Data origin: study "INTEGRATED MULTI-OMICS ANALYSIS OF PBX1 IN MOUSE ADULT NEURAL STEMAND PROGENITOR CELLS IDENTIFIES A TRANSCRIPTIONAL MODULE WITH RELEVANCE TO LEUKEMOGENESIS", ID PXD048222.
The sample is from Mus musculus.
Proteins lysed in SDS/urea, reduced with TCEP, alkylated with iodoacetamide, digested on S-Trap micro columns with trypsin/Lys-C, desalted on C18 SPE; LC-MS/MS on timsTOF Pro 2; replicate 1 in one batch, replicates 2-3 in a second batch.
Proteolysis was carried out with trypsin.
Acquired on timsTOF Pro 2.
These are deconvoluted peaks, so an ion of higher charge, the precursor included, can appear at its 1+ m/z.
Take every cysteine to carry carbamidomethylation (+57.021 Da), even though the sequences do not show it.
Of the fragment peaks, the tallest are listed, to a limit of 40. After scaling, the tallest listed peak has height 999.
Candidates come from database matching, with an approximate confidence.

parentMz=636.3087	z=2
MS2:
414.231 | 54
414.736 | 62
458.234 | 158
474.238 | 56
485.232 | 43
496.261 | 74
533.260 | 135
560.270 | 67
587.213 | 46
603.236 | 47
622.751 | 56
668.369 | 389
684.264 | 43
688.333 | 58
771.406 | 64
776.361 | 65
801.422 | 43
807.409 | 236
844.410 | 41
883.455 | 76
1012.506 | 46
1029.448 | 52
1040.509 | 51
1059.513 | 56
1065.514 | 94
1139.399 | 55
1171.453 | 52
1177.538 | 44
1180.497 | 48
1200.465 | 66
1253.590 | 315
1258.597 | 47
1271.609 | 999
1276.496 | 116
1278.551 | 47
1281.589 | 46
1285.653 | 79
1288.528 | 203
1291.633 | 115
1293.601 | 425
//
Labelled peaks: y4 (458.234), y6 (668.369), y8 (883.455), y9 (1012.506), b5-NH3 (587.213), b6-NH3 (684.264), precursor (1271.609)
Putative peptide: QMESQPLPGER
Estimated confidence: highly likely
Modifications: none | Formula: C52H86N16O19S | Calculated mass: 1270.5976 Da | Error: +4.1 ppm | Matched intensity: 37% | Backbone bonds with an ion: 4 of 10 | Observed mass: 1270.603 Da | Stretches of unproven order: Q1-M2, S4-Q5, P6-L7, P8-R11